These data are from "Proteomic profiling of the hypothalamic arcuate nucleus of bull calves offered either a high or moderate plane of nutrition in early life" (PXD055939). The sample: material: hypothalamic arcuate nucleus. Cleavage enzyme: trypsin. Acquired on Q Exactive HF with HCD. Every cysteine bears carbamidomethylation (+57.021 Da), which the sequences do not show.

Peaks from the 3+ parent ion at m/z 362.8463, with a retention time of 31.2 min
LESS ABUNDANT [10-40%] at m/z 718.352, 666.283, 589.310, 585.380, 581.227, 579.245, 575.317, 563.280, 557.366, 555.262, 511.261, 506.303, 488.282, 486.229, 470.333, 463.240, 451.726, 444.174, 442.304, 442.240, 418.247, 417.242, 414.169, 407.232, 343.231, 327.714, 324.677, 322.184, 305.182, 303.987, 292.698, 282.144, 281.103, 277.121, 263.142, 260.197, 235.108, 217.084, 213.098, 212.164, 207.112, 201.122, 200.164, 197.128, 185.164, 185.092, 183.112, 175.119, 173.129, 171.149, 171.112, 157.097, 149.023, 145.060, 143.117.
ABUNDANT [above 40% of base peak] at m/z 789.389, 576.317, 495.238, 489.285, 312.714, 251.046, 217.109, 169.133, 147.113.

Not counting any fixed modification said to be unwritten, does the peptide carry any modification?
Yes (oxidation on M8).

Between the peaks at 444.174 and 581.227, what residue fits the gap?
Here the gap is 137.053, a match for histidine (H) with its residue mass of 137.059.

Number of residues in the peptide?
A total of 10 residues.

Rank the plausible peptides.
PSGSDHVM[Oxidation]LK
Confidence in the match: high, 99%

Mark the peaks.
y_1 (147.113), a_2 (157.097), b_2 (185.092), y_2 (260.197), y_5^2 (322.184), y_3-64 (343.231), y_3 (407.232), b_8^2 (414.169), y_4-64 (442.304), b_5 (444.174), y_8^2 (451.726), y_9-64^2 (463.240), y_9-18^2 (486.229), y_9^2 (495.238), y_4 (506.303), b_6 (581.227)

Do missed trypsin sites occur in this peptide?
None present.

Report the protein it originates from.
Neural cell adhesion molecule 1 (NCAM1, P31836), residues 661 to 670.

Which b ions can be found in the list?
b2, b5, b6 and b8.